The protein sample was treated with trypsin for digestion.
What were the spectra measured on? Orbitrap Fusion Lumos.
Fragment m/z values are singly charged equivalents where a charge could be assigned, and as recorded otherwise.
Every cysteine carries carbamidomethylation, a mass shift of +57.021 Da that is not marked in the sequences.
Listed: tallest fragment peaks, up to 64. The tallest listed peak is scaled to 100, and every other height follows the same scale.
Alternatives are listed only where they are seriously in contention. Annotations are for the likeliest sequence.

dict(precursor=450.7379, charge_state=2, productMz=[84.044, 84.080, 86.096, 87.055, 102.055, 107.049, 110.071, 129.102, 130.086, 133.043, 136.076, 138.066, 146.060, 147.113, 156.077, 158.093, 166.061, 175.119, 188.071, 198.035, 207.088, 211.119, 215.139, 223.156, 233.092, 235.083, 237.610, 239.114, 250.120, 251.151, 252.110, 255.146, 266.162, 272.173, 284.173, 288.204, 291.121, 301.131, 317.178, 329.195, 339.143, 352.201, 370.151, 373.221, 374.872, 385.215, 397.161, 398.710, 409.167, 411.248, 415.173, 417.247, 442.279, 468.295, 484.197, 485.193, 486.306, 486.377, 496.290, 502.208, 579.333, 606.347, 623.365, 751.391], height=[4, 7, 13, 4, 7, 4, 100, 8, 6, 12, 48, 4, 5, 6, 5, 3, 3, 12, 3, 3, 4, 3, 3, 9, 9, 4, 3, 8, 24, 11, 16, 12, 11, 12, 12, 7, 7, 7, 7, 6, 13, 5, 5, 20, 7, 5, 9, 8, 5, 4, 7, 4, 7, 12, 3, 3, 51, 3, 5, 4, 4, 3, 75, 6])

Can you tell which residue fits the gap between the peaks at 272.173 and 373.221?
That is a gap of 101.048, so it matches threonine (T) (residue mass 101.048).

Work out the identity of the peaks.
175.12 [y1]; 272.17 [y2]; 373.22 [y3]; 486.31 [y4]; 623.37 [y5]; 415.17 [b3]; 158.09 [y1-NH3]; 255.15 [y2-NH3]; 468.30 [y4-H2O]; 397.16 [b3-H2O]; 87.06 [a1]; 250.12 [a2]; 215.14 [internal LT]; 223.16 [internal HL-CO]; 251.15 [internal HL]; 301.13 [internal YH]; 352.20 [internal HLT]; 86.10 [imm. L/I]; 110.07 [imm. H]; 136.08 [imm. Y]

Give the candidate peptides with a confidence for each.
NYHLTPR
Probability correct: 98%

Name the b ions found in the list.
b3.

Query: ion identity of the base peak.
For m/z 110.071, the assignment is imm. H: the immonium ion of histidine.

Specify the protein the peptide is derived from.
Highly divergent homeobox (HDX, Q7Z353), residues 370 to 376.